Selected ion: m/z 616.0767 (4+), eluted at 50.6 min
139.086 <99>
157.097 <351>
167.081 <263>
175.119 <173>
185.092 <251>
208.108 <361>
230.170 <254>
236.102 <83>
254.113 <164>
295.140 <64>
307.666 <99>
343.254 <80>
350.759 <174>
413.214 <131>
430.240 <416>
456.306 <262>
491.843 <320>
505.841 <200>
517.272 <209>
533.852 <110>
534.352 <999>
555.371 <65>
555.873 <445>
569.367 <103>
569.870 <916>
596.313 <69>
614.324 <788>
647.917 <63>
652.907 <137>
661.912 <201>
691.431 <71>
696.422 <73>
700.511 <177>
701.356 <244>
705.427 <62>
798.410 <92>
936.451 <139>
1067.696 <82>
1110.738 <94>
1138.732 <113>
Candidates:
* (+229.16)-LK(+229.16)PGGVGAPSSSS(+79.97)PSPSPSAR | 70%
* (+229.16)-LK(+229.16)PGGVGAPSS(+79.97)SSPSPSPSAR | 10%
* (+229.16)-LK(+229.16)PGGVGAPSSS(+79.97)SPSPSPSAR | 10%
* (+229.16)-LK(+229.16)PGGVGAPS(+79.97)SSSPSPSPSAR | 10%
The doubt is over which residue is modified.
Protein: Symplekin (SYMPK, Q92797)
Position in protein: 1159-1179
Neutral mass: 2460.278 Da
Ion assignments (top candidate):
139.086 <99> (n/a)
157.097 <351> (int GV)
167.081 <263> (int PS-H2O)
175.119 <173> (y1)
185.092 <251> (int PS)
208.108 <361> (n/a)
230.170 <254> (intact tag)
236.102 <83> (n/a)
254.113 <164> (n/a)
295.140 <64> (n/a)
307.666 <99> (y6(2+))
343.254 <80> (b1)
350.759 <174> (b2(2+))
413.214 <131> (y4-NH3)
430.240 <416> (y4)
456.306 <262> (b5(2+))
491.843 <320> (n/a)
505.841 <200> (b6(2+))
517.272 <209> (y5)
533.852 <110> (n/a)
534.352 <999> (b7(2+))
555.371 <65> (n/a)
555.873 <445> (n/a)
569.367 <103> (n/a)
569.870 <916> (b8(2+))
596.313 <69> (y6-H2O)
614.324 <788> (y6)
647.917 <63> (n/a)
652.907 <137> (b10-H2O(2+))
661.912 <201> (b10(2+))
691.431 <71> (n/a)
696.422 <73> (b11-H2O(2+))
700.511 <177> (b2)
701.356 <244> (y7)
705.427 <62> (b11(2+))
798.410 <92> (y8)
936.451 <139> (n/a)
1067.696 <82> (b7)
1110.738 <94> (a8)
1138.732 <113> (b8)

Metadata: The sample was prepared from Homo sapiens. Proteins were subjected to digestion with trypsin. The instrument used was Q Exactive.